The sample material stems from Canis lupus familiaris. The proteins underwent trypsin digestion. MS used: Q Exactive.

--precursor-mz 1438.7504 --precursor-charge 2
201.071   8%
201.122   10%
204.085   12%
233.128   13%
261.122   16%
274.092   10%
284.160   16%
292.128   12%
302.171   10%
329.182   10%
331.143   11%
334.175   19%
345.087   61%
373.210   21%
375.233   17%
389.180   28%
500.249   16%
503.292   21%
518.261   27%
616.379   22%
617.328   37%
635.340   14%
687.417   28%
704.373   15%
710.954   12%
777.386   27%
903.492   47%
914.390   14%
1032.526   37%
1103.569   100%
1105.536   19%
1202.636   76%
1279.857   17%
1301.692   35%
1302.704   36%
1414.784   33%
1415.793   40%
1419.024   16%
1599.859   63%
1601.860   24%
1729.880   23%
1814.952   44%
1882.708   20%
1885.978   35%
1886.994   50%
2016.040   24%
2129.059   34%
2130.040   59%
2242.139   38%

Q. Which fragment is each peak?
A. 375.233 y3, 503.292 y4, 616.379 y5, 687.417 y6, 903.492 y8, 1032.526 y9, 1103.569 y10, 1202.636 y11, 1301.692 y12, 1414.784 y13, 1599.859 y15, 1814.952 y17, 1885.978 y18, 2129.059 y20, 2242.139 y21, 302.171 b3, 373.210 b4, 635.340 b6, 284.160 b3-H2O, 518.261 b5-H2O, 617.328 b6-H2O, 201.122 int TV, 329.182 int LQS, 334.175 int VAY, 1302.704 y12 isotope, 1415.793 y13 isotope, 1886.994 y18 isotope

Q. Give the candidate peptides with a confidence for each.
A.
1) TTVAYVINEASQGQLVVAESEALQSLR: 0.99

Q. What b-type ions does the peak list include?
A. b3, b4 and b6.